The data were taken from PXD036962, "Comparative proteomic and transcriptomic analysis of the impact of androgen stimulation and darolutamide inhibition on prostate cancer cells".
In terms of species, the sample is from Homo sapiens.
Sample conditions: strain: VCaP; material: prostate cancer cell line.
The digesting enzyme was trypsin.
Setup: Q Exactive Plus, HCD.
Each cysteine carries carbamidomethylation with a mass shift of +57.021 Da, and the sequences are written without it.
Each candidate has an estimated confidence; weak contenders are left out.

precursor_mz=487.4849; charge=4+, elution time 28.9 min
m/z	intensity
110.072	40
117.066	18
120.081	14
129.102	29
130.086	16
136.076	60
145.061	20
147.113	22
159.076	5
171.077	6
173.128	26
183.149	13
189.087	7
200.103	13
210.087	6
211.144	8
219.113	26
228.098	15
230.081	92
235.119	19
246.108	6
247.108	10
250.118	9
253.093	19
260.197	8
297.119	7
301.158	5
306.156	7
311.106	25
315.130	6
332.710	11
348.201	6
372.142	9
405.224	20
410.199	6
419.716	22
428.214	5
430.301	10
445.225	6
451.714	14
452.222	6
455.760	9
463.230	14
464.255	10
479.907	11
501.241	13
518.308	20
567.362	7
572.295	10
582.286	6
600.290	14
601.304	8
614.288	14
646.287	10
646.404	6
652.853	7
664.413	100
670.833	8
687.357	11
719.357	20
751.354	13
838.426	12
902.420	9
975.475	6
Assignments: y(1) = 147.113 | y(2) = 260.197 | y(4) = 464.255 | y(5)^2 = 301.158 | y(6)^3 = 250.118 | y(8) = 902.420 | y(8)^2 = 451.714 | y(11)^2 = 646.287 | y(13)^2 = 751.354 | y(13)^3 = 501.241 | b(2) = 145.061 | b(3) = 246.108 | b(12)^2 = 600.290 | y(1)-H2O = 129.102 | y(1)-NH3 = 130.086 | y(8)-CH4SO = 838.426 | y(8)-CH4SO^2 = 419.716 | y(9)-CH4SO = 975.475 | y(11)-CH4SO^2 = 614.288 | y(13)-CH4SO^2 = 719.357 | b(3)-H2O = 228.098 | b(4)-H2O = 315.130 | b(5)-H2O = 428.214 | a(2) = 117.066 | internal PLH = 348.201 | internal PLHD = 463.230 | immonium H = 110.072
Proposed peptide: SGTSIPLHDHPGM[Oxidation]HGM[Oxidation]LK (99%)
Calculated monoisotopic mass: 1945.9139 Da | Explained intensity: 37% | Backbone bonds with an ion: 10 of 17 | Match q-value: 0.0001 | Source protein: 2-aminoethanethiol dioxygenase (ADO, Q96SZ5) | Protein positions: 105-122 | Species: Homo sapiens | Neutral mass: 1945.910 Da